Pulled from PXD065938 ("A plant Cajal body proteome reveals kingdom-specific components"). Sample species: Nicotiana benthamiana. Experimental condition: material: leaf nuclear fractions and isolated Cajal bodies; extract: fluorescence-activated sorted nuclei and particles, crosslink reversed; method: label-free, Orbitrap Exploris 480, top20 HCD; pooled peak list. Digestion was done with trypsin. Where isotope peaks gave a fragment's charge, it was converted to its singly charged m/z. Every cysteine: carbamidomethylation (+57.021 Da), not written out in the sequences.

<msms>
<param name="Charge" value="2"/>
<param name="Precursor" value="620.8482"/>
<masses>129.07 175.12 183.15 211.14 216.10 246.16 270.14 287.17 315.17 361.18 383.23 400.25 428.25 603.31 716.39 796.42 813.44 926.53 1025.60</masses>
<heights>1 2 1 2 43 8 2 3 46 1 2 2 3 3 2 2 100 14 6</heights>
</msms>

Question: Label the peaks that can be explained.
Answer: y1 175.12, y2 246.16, y3 361.18, y5 603.31, y6 716.39, y7 813.44, y8 926.53, y9 1025.60, b2 216.10, b3 315.17, b4 428.25, y7-NH3 796.42, a3 287.17, a4 400.25, IP-CO internal 183.15, IP internal 211.14

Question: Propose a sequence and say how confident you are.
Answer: {"TNVIPIIEDAR": "firm"}

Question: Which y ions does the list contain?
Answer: y1, y2, y3, y5, y6, y7, y8 and y9.

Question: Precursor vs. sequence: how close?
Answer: The calculated m/z equals 620.8484; accordingly, the error equals -0.4 ppm.

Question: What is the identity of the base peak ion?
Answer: Ion y7 is the peak at m/z 813.44: the last 7 residues (PIIEDAR), charge 1+.

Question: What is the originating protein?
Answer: Mediator of RNA polymerase II transcription subunit 36a-like (LOC104225275, A0A1U7W5N2, Nicotiana sylvestris), residues 199 to 209; number of other genes with the same peptide: 3.